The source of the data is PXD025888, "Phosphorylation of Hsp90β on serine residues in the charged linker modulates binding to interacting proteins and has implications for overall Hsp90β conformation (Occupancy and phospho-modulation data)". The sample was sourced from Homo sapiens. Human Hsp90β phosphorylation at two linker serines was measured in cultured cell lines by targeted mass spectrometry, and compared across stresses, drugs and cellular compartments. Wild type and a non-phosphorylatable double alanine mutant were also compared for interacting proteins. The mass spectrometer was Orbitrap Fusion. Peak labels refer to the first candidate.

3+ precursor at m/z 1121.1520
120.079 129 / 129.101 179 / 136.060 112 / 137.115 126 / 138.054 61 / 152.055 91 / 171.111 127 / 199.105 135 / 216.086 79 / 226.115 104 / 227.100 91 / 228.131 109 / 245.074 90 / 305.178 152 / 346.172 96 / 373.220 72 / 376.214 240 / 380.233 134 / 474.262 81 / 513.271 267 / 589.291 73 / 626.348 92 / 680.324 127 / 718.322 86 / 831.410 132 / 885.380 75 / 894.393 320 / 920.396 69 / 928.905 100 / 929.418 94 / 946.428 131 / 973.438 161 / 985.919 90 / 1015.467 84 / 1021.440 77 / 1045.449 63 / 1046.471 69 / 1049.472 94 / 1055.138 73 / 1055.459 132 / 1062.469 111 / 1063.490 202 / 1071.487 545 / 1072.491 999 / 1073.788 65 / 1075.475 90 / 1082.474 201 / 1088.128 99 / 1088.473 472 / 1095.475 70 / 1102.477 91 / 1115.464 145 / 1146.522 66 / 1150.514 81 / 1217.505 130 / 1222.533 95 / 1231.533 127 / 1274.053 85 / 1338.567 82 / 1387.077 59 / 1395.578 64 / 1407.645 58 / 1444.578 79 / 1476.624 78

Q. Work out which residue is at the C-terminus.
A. Lysine, written K.

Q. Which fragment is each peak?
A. 305.178 [y3+ +TGK] | 376.214 [y4+ +A] | 513.271 [y5+ +H] | 626.348 [y6+ +I] | 1102.477 [y10+] | 1231.533 [y11+ +E] | 680.324 [y12++ +K] | 894.393 [y16++] | 1387.077 [y24++] | 1444.578 [y25++ +D] | 199.105 [b2+ +TP] | 346.172 [b3+ +F] | 474.262 [b4+ +K] | 589.291 [b5+ +D] | 718.322 [b6+ +E] | 831.410 [b7+ +I] | 946.428 [b8+ +D] | 1075.475 [b9+ +E] | 1222.533 [b10+ +F] | 1407.645 [b12+ +AN] | 129.101 [y1-H2O+] | 885.380 [y16-H2O++] | 928.905 [y17-H3PO4++] | 985.919 [y18-H3PO4++] | 1021.440 [y19-H3PO4++] | 1395.578 [y25-H3PO4++] | 929.418 [b8-NH3+] | 1476.624 [b13-H3PO4+] | 171.111 [a2+] | 1088.473 [precursor-H3PO4+++] | 1115.464 [precursor-NH3+++] | 245.074 [internal-DE] | 373.220 [internal-PFK] | 120.079 [Imm-F]

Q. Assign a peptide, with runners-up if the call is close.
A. TPFKDEIDEFANS(ph)PSEDKEESMEIHATGK
Certainty: good

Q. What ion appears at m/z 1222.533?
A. The m/z 1222.533 peak is b10+, meaning the first 10 residues (TPFKDEIDEF), charge 1+.

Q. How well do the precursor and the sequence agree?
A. The calculated m/z equals 1121.1533; accordingly, the error equals -1.2 ppm.

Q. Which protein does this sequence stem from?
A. Chromodomain-helicase-DNA-binding protein 7 (CHD7, Q9P2D1), residues 1862 to 1890.

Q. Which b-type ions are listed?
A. b2, b3, b4, b5, b6, b7, b8, b9, b10 and b12.